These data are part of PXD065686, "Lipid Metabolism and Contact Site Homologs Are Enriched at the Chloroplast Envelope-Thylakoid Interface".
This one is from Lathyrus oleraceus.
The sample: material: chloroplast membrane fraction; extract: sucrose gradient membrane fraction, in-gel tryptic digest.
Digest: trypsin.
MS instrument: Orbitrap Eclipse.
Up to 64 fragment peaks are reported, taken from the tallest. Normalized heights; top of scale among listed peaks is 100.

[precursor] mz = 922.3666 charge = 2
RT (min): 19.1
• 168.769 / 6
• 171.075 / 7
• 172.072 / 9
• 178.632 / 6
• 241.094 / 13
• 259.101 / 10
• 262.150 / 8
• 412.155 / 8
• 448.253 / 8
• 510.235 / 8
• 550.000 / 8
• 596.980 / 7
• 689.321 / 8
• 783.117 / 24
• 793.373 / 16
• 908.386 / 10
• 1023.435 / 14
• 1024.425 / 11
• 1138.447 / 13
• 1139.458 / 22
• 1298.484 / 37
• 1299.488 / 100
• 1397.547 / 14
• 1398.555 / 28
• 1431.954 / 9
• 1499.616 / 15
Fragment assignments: y2 +SR = 262.150, y4 +SV = 448.253, y7 +SEE = 793.373, y8 +D = 908.386, y9 +D = 1023.435, y10 +D = 1138.447, y11 +C(cam) = 1298.484, y12 +V = 1397.547, b2 +NG = 172.072, b3 +S = 259.101, y6-NH3 = 689.321, b3-H2O = 241.094
Possible sequences:
1. NGSSTVC(cam)DDDSEESVSR | firm, 99%
Mods: carbamidomethylation on C7; Intensity explained: 38%; Backbone bonds with an ion: 10 of 16; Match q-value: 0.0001; From protein: Protoporphyrinogen oxidase (KIW84_035326, A0A9D4Y5T2); Organism: Pisum sativum; Order not shown by the fragments: N1-G2, S4-T5, S11-E13, S14-V15, S16-R17